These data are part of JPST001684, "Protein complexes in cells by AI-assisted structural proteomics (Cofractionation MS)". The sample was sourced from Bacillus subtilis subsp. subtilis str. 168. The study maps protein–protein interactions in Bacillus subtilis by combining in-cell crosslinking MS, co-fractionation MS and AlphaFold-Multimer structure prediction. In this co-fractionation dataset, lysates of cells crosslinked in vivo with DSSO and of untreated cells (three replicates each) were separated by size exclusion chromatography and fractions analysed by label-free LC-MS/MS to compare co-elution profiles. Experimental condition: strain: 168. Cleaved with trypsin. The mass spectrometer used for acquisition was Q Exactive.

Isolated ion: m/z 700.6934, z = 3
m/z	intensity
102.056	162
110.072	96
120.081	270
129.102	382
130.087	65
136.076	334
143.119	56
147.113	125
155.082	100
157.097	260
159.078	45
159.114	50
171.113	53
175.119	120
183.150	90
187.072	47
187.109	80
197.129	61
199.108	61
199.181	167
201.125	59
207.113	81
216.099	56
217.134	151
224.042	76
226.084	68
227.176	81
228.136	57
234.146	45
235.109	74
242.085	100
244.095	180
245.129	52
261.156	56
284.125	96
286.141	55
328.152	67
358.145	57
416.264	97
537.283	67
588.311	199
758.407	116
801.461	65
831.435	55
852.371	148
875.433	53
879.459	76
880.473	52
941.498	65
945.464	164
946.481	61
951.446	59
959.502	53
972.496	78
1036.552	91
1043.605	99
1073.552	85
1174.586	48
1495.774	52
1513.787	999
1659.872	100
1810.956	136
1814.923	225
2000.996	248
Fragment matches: none
First choice: unassigned